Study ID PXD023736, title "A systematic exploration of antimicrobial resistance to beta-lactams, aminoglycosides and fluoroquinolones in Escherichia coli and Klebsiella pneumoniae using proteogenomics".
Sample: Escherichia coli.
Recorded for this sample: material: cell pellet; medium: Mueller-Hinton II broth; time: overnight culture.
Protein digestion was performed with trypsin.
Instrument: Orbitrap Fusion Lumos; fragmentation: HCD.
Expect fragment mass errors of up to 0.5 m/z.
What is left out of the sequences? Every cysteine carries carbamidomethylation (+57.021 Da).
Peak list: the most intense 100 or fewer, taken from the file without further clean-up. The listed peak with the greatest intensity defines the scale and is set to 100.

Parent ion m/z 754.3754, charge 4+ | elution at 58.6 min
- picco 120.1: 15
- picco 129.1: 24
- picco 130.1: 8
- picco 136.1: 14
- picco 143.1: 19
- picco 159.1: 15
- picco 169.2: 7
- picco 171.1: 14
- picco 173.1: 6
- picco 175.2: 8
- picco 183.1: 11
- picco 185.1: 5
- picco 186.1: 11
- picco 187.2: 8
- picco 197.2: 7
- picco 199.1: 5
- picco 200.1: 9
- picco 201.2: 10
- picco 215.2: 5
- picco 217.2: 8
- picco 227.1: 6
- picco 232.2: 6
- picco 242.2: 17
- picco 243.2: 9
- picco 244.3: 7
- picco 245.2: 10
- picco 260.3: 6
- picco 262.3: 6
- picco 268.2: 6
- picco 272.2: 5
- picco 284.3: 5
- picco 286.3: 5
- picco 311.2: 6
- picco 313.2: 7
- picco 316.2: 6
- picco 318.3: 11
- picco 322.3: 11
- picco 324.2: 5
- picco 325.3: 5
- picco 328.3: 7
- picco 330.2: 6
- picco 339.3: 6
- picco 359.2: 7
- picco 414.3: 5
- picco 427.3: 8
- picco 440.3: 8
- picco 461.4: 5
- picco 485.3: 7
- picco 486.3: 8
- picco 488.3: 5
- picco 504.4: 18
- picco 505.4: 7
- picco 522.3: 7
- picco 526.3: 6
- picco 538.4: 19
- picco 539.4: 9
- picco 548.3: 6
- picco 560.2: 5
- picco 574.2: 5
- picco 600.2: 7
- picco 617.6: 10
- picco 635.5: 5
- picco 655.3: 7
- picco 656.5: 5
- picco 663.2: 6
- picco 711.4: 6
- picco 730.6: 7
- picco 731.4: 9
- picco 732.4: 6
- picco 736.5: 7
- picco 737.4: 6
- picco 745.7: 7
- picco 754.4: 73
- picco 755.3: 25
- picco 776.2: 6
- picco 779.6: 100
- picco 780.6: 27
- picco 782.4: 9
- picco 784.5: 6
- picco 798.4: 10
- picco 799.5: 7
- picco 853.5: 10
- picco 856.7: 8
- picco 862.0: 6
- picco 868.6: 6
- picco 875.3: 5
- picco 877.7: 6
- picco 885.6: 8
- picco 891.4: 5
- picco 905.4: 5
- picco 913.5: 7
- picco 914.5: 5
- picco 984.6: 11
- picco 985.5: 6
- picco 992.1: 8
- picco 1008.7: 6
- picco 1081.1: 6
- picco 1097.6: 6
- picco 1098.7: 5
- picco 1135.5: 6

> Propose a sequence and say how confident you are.
GAAKPIPFAEDTCVPPEHLADYIAEFR
Reliability: secure, 99%
Next best: none

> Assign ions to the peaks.
F immonium at 120.1, b2 at 129.1, Y immonium at 136.1, y1 at 175.2, b3 at 200.1, b4-NH3 at 311.2, b7++ or y5++ at 318.3, y2 at 322.3, b4 at 328.3, y4-H2O at 504.4, y4-H2O M+1 at 505.4, y4 at 522.3, b6 at 538.4, y13++ at 779.6, b8 at 782.4, y6 at 798.4, b9 at 853.5, y7 at 913.5, y8 at 984.6, y8 M+1 at 985.5

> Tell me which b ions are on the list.
b2, b3, b4, b6, b8 and b9.

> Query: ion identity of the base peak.
Ion: y13++. m/z: 779.6. Corresponds to the last 13 residues (PPEHLADYIAEFR), charge 2+.

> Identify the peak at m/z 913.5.
The peak at m/z 913.5 is assigned to y7, which represents the last 7 residues (DYIAEFR), charge 1+.

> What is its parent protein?
D-2-hydroxyglutarate dehydrogenase (ydiJ, P77748), residues 414 to 440.